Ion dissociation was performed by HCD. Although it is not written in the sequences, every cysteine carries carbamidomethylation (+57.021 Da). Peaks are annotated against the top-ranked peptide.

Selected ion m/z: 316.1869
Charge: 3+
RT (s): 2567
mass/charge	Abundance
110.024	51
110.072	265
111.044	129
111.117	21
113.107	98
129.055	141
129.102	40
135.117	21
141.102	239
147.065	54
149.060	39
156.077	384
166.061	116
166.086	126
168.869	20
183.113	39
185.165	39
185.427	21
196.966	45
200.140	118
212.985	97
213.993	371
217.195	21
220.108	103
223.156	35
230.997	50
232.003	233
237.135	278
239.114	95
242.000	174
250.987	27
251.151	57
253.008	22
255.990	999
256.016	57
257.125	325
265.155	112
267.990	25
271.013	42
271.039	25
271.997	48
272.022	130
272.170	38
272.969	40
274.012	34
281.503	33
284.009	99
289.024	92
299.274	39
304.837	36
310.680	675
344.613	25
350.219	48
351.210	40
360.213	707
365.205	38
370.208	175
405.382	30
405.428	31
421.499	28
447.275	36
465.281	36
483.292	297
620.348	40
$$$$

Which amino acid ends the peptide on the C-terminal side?
Residue: histidine (H).

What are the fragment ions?
156.077 -> y1; 257.125 -> y2; 370.208 -> y3; 483.292 -> y4; 620.348 -> y5; 310.680 -> y5 2+; 360.213 -> y6 2+; 239.114 -> y2-H2O; 465.281 -> y4-H2O; 351.210 -> y6-H2O 2+; 200.140 -> a2; 350.219 -> int LVH; 110.072 -> Imm-H

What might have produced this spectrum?
NLVHIITH (near certain, 99%)

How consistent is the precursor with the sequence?
Error in ppm: -0.8 (calculated m/z 316.1871).

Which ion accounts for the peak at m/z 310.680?
The annotation at m/z 310.680 is y5 2+, which stands for the last 5 residues (HIITH), charge 2+.

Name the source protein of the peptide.
Myosin regulatory light chain 2, ventricular/cardiac muscle isoform (MYL2, P10916), residues 154 to 161.